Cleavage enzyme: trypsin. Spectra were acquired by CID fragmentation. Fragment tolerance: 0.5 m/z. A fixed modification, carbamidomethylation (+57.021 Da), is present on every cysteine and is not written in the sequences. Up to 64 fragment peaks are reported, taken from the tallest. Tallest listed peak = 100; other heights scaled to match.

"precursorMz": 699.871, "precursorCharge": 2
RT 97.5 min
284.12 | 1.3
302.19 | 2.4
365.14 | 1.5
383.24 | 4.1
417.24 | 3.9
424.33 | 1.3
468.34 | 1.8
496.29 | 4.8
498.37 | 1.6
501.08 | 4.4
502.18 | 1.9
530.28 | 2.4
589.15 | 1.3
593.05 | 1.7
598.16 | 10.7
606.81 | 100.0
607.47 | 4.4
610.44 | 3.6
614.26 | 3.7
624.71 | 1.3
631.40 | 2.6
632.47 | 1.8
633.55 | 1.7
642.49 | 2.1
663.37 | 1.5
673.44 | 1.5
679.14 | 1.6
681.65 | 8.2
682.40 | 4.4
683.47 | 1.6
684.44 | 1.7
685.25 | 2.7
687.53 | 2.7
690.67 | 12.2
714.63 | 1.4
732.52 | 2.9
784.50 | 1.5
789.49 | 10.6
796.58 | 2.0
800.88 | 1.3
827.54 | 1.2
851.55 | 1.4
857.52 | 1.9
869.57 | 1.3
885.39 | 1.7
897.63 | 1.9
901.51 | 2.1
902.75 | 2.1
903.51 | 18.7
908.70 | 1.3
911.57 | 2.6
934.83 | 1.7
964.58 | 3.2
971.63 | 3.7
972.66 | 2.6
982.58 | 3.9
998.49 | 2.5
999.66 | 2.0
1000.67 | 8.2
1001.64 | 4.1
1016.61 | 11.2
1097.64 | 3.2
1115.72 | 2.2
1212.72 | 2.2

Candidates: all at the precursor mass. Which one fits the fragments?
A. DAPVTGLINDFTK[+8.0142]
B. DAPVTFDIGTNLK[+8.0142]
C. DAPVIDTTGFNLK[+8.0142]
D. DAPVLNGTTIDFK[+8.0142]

D

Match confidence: secure
Matched peaks:
302.19 y2
383.24 b4
417.24 y3
496.29 b5
530.28 y4
598.16 y11-H2O 2+
606.81 y11 2+
610.44 b6
631.40 y5
642.49 y12 2+
690.67 precursor-H2O 2+
732.52 y6
789.49 y7
903.51 y8
964.58 b10-H2O
982.58 b10
1016.61 y9
1115.72 y10
1212.72 y11